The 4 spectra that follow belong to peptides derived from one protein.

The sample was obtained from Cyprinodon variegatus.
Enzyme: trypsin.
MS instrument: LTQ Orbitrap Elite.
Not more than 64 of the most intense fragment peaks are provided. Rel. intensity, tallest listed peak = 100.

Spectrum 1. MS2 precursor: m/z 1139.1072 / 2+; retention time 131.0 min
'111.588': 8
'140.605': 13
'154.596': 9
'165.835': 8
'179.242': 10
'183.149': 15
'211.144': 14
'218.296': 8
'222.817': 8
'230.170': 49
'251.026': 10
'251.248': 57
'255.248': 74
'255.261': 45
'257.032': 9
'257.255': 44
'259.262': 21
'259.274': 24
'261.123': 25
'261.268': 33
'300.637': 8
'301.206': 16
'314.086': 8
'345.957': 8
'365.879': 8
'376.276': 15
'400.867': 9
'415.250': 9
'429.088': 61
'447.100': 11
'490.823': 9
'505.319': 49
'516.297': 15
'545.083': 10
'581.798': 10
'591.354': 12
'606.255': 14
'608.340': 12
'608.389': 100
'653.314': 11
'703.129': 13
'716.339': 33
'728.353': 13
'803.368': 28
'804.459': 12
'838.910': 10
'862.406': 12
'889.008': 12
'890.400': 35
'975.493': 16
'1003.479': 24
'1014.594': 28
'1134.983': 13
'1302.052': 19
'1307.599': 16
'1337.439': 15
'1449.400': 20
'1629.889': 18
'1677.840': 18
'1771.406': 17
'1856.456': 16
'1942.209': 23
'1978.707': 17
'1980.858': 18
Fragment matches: tag ion = 230.170 | b1 = 301.206 | y1 = 376.276 | b2 = 415.250 | y2 = 505.319 | a3 = 516.297 | b5 = 716.339 | b6 = 803.368 | y5 = 804.459 | a7 = 862.406 | b7 = 890.400 | a8 = 975.493 | b8 = 1003.479 | y7 = 1014.594
Candidate sequences:
- [TMT6plex]-ANEGDSSLPYPIIADEK[TMT6plex] [99%]

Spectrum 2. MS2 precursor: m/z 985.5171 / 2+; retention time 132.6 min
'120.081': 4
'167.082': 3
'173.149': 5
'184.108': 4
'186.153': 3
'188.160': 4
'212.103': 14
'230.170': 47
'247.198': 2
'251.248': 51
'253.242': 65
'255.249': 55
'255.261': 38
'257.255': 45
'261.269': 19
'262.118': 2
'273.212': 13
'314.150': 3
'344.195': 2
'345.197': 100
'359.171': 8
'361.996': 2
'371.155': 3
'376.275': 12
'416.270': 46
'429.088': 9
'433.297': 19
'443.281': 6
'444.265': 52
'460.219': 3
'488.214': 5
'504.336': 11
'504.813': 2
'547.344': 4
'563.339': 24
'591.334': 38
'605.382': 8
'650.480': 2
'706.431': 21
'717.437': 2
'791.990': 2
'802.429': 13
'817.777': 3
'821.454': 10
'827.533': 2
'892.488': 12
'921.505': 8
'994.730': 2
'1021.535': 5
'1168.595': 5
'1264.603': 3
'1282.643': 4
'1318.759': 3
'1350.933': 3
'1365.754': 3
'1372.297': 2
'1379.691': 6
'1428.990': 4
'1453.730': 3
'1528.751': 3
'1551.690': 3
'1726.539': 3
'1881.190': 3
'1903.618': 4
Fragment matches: imm. F = 120.081 | internal PN-28 = 184.108 | internal PN = 212.103 | tag ion = 230.170 | internal NF = 262.118 | internal VFP = 344.195 | b1 = 345.197 | internal FPN = 359.171 | y1 = 376.275 | a2 = 416.270 | y2 = 433.297 | b2 = 444.265 | internal PNFE = 488.214 | y3 = 504.336 | a3 = 563.339 | b3 = 591.334 | y4 = 605.382 | y5 = 706.431 | b5 = 802.429 | y6 = 821.454 | y7 = 892.488 | y8 = 1021.535 | y9 = 1168.595 | b9 = 1264.603 | y10 = 1282.643 | y11 = 1379.691
Candidate sequences:
- [TMT6plex]-DVFPNFEADTTAGK[TMT6plex] [99%]

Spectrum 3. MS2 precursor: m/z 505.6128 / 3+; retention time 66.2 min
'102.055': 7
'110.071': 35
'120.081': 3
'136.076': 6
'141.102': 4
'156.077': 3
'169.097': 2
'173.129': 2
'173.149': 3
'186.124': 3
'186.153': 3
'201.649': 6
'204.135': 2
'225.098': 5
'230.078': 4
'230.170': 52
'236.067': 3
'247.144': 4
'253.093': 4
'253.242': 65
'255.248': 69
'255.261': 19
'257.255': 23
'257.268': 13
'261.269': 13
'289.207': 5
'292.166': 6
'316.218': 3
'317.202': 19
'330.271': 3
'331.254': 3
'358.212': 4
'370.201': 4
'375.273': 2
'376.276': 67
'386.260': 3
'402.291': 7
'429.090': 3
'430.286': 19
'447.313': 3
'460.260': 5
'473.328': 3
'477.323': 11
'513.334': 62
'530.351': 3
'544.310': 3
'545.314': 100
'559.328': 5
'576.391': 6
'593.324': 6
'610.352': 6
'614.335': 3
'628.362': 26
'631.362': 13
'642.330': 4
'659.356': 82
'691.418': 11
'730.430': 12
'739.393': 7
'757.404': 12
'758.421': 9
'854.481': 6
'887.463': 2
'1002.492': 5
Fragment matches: imm. E = 102.055 | imm. H = 110.071 | internal DH-28 = 225.098 | internal DN = 230.078 | tag ion = 230.170 | internal DH = 253.093 | a1 = 289.207 | b1 = 317.202 | y4-18^2 = 370.201 | y1 = 376.276 | a2 = 402.291 | b2 = 430.286 | y2 = 513.334 | b3 = 545.314 | y3-18 = 610.352 | y3 = 628.362 | a4 = 631.362 | b4-17 = 642.330 | b4 = 659.356 | a5 = 730.430 | y4-18 = 739.393 | y4 = 757.404 | b5 = 758.421 | b6 = 887.463 | b7 = 1002.492
Candidate sequences:
- [TMT6plex]-SIDNVEDHK[TMT6plex] [99%]

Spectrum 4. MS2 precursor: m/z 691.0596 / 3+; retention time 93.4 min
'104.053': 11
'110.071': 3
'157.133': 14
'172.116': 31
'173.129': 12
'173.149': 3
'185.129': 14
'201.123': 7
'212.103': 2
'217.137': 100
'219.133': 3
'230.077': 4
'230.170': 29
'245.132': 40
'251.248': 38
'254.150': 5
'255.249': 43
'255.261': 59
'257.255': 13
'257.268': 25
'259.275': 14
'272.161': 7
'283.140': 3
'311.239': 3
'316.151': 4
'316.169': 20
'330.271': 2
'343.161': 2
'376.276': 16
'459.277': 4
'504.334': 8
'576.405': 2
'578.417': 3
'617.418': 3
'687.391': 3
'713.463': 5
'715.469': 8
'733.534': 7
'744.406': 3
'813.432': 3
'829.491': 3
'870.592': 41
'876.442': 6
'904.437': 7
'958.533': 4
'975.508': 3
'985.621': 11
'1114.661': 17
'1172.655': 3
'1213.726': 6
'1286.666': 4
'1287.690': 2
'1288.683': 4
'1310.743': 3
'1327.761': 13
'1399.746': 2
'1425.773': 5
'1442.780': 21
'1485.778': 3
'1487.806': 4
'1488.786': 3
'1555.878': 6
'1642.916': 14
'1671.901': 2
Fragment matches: imm. M = 104.053 | imm. H = 110.071 | internal IA-28 = 157.133 | internal LS-28 = 173.129 | internal IA = 185.129 | internal LS = 201.123 | a2 = 217.137 | internal DN = 230.077 | tag ion = 230.170 | b2 = 245.132 | internal ALS-18 = 254.150 | internal ALS = 272.161 | internal SID = 316.151 | b3 = 316.169 | internal IDN = 343.161 | y1 = 376.276 | y2 = 733.534 | y3 = 870.592 | y4 = 985.621 | y5 = 1114.661 | y6 = 1213.726 | y7-17 = 1310.743 | y7 = 1327.761 | y8-17 = 1425.773 | y9 = 1555.878 | y10 = 1642.916
Candidate sequences:
- MIALSIDNVEDHK[TMT6plex]K[TMT6plex] [99%]

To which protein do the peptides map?
Peroxiredoxin-6 (A0A3Q2E494).

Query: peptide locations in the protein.
DVFPNFEADTTAGK (8-21), MIALSIDNVEDHKK (67-80), SIDNVEDHK (71-79), ANEGDSSLPYPIIADEK (89-105).

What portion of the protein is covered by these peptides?
They account for 45 of the protein's 221 residues (20%).